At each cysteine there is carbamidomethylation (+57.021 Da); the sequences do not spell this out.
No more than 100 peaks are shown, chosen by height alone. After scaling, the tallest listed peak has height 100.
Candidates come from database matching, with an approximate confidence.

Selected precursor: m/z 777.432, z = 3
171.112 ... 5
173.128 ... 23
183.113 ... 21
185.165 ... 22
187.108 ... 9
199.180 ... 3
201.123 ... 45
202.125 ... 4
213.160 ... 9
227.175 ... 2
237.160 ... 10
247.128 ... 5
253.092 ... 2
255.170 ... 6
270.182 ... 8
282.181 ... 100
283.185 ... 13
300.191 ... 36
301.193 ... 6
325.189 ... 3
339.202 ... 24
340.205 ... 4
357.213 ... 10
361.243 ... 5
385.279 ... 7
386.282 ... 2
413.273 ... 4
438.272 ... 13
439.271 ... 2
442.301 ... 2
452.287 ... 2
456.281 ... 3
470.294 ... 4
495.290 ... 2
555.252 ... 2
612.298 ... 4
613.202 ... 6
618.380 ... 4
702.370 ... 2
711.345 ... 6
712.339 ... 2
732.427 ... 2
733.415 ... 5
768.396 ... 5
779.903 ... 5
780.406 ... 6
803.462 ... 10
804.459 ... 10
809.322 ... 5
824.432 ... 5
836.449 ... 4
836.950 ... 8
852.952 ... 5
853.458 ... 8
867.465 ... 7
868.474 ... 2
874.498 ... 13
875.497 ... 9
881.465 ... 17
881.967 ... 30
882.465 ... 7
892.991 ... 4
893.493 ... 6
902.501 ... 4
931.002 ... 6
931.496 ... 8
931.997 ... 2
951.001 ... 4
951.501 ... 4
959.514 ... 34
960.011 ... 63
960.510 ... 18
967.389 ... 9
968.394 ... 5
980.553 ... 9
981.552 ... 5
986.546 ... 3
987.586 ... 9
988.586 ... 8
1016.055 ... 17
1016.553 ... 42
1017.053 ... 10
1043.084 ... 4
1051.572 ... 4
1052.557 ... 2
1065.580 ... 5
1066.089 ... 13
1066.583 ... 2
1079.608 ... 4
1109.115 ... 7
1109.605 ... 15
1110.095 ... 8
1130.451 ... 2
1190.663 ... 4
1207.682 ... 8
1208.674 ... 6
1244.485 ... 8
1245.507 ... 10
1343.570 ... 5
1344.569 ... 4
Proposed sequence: ISVIGVGPERDQVIVRHDLLD, 99%
Intensity explained: 64%
Peak identities: 282.181 is b3-H2O; 960.011 is y17^2+ M+1; 201.123 is b2; 300.191 is b3; 959.514 is y17^2+; 881.967 is y15^2+ M+1; 173.128 is a2; 185.165 is VI-CO internal; 183.113 is b2-H2O; 960.510 is y17^2+ M+2; 881.465 is y15^2+; 1016.055 is y18^2+; 283.185 is b3-H2O M+1; 357.213 is SVIG internal; 213.160 is VI internal; 980.553 is y8; 187.108 is SV internal; 1207.682 is y10; 270.182 is VIG internal; 931.496 is y16^2+ M+1; 853.458 is y14^2+ M+1; 385.279 is a4; 882.465 is y15^2+ M+2; 1109.115 is y20^2+; 867.465 is y7; 301.193 is b3 M+1; 931.002 is y16^2+; 981.552 is y8 M+1; 852.952 is y14^2+; 247.128 is y2; 171.112 is IG internal; 768.396 is y6; 1065.580 is y19^2+; 1079.608 is y9; 951.501 is y17-NH3^2+ M+1; 612.298 is y5; 1190.663 is y10-NH3; 470.294 is b5; 413.273 is b4; 951.001 is y17-NH3^2+; 202.125 is b2 M+1; 199.180 is LL-CO internal; 931.997 is y16^2+ M+2; 452.287 is b5-H2O; 442.301 is a5; 253.092 is HD internal; 386.282 is a4 M+1; 732.427 is b14^2+; 227.175 is LL internal; 868.474 is y7 M+1
Likely co-fragmented peptide: AHECDPVSAYGGVIAANGTVTLK (3+), giving 361.243 is y3; 613.202 is b5; 618.380 is y6; 803.462 is y8; 809.322 is b7; 874.498 is y9; 967.389 is b9; 987.586 is y10; 1130.451 is b10; 1343.570 is b13

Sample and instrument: The sample originates from Microbacterium sp. The enzyme used for digestion was trypsin. Which instrument? Q Exactive HF.